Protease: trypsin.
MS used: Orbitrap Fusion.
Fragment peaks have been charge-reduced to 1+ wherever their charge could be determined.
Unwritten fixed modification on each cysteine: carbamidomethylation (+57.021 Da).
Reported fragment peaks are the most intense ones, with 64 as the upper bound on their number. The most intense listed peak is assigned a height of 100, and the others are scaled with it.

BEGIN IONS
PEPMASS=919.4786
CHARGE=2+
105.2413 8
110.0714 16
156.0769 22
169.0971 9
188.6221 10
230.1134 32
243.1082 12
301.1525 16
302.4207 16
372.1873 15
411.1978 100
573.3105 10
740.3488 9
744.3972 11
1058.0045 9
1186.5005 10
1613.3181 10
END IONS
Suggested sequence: TQAALLLQQMETVPASH (0.90)
Modifications: none | Elemental formula: C79H132N22O26S | Backbone bonds with an ion: 6 of 16 | Precursor neutral mass: 1836.943 Da | Order taken from the database: T1-Q2, L5-V13, P14-A15
Labelled peaks: 110.0714 = Imm-H; 156.0769 = y1; 169.0971 = internal-PA; 230.1134 = b2; 243.1082 = y2; 301.1525 = b3; 372.1873 = b4; 411.1978 = y4